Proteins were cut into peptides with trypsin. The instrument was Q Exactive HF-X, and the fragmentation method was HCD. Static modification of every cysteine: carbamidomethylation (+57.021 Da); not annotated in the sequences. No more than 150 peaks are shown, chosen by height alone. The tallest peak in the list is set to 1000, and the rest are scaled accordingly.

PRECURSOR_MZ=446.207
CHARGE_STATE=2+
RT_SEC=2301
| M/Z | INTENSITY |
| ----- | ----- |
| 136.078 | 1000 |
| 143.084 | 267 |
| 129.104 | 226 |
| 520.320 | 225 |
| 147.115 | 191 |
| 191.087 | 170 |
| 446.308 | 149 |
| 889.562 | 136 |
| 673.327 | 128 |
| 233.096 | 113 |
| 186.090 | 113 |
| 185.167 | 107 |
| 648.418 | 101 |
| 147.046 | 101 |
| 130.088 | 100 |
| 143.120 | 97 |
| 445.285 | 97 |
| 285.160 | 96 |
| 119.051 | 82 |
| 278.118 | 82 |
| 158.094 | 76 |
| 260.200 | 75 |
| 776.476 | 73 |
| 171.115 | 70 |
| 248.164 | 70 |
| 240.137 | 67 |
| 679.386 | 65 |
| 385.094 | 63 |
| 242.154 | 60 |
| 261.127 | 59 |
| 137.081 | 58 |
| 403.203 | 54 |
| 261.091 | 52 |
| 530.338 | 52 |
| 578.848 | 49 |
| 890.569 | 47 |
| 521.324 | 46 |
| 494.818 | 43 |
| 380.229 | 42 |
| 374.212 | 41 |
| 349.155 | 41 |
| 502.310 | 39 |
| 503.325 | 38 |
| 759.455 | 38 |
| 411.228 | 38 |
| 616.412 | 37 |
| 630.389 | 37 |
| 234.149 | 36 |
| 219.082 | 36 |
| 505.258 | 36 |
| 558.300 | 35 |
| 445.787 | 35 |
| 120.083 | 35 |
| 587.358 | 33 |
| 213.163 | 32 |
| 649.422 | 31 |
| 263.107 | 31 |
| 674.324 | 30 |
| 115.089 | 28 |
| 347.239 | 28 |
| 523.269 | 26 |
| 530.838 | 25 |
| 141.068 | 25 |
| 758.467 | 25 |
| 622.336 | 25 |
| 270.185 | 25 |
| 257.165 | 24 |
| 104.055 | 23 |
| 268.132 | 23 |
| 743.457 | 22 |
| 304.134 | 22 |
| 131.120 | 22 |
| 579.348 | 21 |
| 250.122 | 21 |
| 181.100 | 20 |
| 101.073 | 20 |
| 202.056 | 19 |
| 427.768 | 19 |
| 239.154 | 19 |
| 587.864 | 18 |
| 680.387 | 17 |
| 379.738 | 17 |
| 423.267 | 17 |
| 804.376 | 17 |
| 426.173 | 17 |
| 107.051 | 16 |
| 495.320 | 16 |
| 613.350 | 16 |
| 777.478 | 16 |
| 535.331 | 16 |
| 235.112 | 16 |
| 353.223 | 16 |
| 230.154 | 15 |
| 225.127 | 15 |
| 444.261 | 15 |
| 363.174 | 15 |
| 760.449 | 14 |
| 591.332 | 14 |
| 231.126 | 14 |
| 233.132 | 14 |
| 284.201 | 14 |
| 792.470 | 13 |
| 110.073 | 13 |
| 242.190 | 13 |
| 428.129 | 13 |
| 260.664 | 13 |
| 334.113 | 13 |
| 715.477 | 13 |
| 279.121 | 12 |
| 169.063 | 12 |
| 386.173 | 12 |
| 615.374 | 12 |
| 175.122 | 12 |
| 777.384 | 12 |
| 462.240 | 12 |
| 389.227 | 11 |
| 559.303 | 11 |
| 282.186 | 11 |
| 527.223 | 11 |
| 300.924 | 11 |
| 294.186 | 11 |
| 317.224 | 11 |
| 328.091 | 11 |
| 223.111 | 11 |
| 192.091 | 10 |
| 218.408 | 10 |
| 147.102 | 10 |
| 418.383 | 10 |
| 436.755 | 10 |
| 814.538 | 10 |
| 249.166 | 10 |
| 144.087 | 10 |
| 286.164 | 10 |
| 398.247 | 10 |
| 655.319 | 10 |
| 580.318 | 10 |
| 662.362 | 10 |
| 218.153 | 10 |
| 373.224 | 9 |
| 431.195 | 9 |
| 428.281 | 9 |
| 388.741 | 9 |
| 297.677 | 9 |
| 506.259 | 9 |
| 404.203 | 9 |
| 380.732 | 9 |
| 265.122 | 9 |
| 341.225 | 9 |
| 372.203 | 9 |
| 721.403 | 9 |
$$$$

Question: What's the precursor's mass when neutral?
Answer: Result 890.399 Da; calc: (m/z − 1.00728) × 2.

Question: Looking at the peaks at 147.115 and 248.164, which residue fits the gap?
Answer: Observed difference: 101.049. Matching residue: threonine (T). Residue mass: 101.048.

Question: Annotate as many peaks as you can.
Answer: y_1 +K 147.115, y_2 +T 248.164, y_3 +Y 411.228, y_4 +F 558.300, y_5 +D 673.327, y_6 +M 804.376, b_2 +SM 219.082, b_3 +D 334.113, y_1-H2O 129.104, y_1-NH3 130.088, y_2-H2O 230.154, y_5-H2O 655.319, a_2 191.087, int(DFY) 426.173, int(DFYT) 527.223, imm. M 104.055, imm. F 120.083, imm. Y 136.078, imm. Y iso1 137.081, a_2 iso1 192.091, y_2 iso1 249.166, y_4 iso1 559.303

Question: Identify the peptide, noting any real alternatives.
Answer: SMDFYTK
Confidence in the match: very strong
Another precursor seems to contribute: AADKHVVLGVLSK, charge 3, m/z 446.28; its peaks: b_2 143.084, y_2 234.149, y_5 503.325, b_5 523.269, y_6 616.412, b_6 622.336, y_7 715.477